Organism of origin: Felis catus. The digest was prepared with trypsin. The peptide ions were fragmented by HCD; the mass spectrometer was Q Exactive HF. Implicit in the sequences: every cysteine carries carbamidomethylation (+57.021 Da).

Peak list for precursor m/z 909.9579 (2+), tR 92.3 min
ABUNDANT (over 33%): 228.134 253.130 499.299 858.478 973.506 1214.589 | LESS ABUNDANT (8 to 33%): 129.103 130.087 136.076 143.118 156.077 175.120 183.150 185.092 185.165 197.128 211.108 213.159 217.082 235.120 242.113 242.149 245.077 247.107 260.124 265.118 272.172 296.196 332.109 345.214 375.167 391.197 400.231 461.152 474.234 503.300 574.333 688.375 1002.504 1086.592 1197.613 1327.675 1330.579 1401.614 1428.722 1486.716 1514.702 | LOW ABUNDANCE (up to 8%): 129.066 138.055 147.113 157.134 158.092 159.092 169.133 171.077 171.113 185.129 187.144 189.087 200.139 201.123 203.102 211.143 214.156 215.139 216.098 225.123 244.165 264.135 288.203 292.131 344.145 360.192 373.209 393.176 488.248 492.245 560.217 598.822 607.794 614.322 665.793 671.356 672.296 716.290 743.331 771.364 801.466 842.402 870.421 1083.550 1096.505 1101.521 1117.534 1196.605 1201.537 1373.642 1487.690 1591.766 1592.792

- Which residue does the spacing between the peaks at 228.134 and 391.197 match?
  The residue matching the gap of 163.063 is tyrosine (Y), residue mass 163.063.

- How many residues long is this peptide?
  17 residues long.

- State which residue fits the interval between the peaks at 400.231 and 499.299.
  Peak-to-peak difference 99.068; matches valine (V), residue mass 99.068.

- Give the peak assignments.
  136.08: Imm-Y | 158.09: y1-NH3 | 175.12: y1 | 200.14: a2 | 211.11: b2-NH3 | 228.13: b2 | 375.17: int QYT-H2O | 391.20: b3 | 393.18: int QYT | 400.23: y4 | 474.23: b4-H2O | 492.25: b4 | 499.30: y5 | 607.79: y12^2 | 614.32: y6 | 1002.50: y10 | 1117.53: y11 | 1214.59: y12 | 1327.68: y13 | 1428.72: y14 | 1591.77: y15

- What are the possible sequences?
  VQYTLPDGSMLDVGPAR, probability 0.99

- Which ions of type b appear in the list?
  b2, b3 and b4.

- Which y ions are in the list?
  y1, y4, y5, y6, y10, y11, y12, y13, y14 and y15.

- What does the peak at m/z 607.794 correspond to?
  The peak at m/z 607.794 is the ion y12^2, which here means the last 12 residues (PDGSMLDVGPAR), charge 2+.

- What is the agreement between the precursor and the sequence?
  The computed m/z is 909.9564; the error is therefore +1.7 ppm.